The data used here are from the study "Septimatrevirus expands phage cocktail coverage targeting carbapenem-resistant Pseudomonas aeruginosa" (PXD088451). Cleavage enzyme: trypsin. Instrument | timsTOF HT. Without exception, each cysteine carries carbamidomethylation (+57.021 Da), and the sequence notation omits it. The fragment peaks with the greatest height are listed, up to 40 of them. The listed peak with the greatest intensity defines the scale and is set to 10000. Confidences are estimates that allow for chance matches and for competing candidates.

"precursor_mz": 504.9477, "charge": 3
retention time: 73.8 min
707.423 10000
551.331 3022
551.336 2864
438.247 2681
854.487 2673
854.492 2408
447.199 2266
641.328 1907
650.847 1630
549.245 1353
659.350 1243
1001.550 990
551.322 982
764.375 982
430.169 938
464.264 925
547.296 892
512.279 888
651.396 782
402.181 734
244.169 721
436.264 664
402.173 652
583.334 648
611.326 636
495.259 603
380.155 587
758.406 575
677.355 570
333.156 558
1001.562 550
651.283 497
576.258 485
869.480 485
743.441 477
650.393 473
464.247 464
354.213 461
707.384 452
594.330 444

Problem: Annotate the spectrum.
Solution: y(7) = 707.423, y(5) = 551.331, y(4) = 438.247, y(8) = 854.487, y(13)^2 = 650.847, b(7) = 659.350, b(6) = 512.279, y(2) = 244.169, b(6)-NH3 = 495.259, internal-ANF = 333.156, y(9) = 1001.562, y(6) = 650.393, y(7)^2 = 354.213, y(14)^2 = 707.384

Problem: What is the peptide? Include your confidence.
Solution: VIGGANFFGVLGHPK, 0.99

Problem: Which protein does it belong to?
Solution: Virion protein (A0A6M4B7P5, Pseudomonas phage), residues 78 to 92.